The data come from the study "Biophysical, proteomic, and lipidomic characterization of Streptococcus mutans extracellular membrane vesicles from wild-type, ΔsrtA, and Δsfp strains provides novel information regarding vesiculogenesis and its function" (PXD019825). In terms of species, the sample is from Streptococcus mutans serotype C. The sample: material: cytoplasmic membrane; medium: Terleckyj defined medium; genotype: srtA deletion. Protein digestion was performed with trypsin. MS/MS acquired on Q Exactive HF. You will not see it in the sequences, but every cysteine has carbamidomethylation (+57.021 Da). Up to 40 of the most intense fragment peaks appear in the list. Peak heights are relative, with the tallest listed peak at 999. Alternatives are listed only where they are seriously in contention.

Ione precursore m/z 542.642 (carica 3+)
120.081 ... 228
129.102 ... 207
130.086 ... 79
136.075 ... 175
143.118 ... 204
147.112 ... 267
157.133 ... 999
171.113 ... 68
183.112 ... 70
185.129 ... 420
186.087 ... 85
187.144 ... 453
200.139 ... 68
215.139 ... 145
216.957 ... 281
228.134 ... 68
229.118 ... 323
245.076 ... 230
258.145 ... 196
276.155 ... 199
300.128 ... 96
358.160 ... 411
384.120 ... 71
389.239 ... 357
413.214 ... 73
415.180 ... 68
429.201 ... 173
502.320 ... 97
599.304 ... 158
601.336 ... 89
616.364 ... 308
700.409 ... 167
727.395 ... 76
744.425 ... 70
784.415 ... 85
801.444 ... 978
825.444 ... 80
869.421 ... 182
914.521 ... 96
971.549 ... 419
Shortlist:
#1 AIIDELGLGQNILEK [0.99]
Modified residues: none
Intensity explained: 74%
Backbone bonds with an ion: 10 of 14
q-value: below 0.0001
Taxon: Streptococcus mutans
Observed mass: 1624.904 Da
Stretches of unproven order: A1-I2, I3-L6
Peak identities:
  157.133 a2
  801.444 y7
  185.129 b2
  971.549 y9
  358.160 internal-IDE
  389.239 y3
  229.118 internal-ID
  616.364 y5
  147.112 y1
  245.076 internal-DE
  129.102 y1-H2O
  143.118 internal-LG-CO
  276.155 y2
  258.145 y2-H2O
  502.320 y4
  300.128 internal-GQN
  914.521 y8
  186.087 internal-GQ
  784.415 y7-NH3
  130.086 y1-NH3
  727.395 y6-NH3
  413.214 internal-LGQN
  744.425 y6
  171.113 internal-LG
  415.180 internal-DELG
  200.139 internal-NI-CO
  228.134 internal-NI